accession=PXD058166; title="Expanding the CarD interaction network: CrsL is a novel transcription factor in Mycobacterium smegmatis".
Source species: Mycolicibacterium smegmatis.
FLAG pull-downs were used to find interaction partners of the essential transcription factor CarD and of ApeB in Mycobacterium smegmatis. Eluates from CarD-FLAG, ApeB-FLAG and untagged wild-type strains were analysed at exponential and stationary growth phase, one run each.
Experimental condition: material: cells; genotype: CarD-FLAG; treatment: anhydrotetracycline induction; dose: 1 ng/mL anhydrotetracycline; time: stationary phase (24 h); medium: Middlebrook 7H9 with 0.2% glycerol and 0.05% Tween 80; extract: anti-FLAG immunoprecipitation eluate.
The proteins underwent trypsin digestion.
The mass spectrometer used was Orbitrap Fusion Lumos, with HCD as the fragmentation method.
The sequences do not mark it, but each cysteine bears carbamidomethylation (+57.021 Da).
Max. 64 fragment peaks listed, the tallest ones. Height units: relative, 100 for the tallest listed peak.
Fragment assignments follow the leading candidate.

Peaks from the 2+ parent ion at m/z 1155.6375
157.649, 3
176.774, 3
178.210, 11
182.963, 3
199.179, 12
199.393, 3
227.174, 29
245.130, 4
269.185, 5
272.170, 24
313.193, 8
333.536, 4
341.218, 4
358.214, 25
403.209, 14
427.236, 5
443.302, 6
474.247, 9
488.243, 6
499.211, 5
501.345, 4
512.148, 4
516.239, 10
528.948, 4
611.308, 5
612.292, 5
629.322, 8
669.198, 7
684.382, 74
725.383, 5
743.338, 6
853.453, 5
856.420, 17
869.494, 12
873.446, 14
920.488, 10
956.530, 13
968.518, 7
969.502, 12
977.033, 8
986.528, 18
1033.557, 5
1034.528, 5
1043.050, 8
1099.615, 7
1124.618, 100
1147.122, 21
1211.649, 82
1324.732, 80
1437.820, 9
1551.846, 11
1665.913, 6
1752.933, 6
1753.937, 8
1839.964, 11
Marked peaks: 199.179 (a2); 227.174 (b2); 245.130 (int(LM)); 272.170 (y2); 341.218 (int(NIL)); 358.214 (b3); 403.209 (y3); 474.247 (y4); 684.382 (y6); 856.420 (b8-17); 869.494 (y8); 873.446 (b8); 920.488 (y18^2); 956.530 (y9); 968.518 (b9-18); 969.502 (b9-17); 977.033 (y19^2); 986.528 (b9); 1099.615 (b10); 1124.618 (y11); 1147.122 (precursor-17^2); 1211.649 (y12); 1324.732 (y13); 1437.820 (y14); 1551.846 (y15); 1665.913 (y16); 1752.933 (y17); 1753.937 (y17+i); 1839.964 (y18)
Assignment: ILMLSSNNILSPASGKPLAMPR, very high, 99%
Matched intensity: 82%
Taxon: Mycolicibacterium smegmatis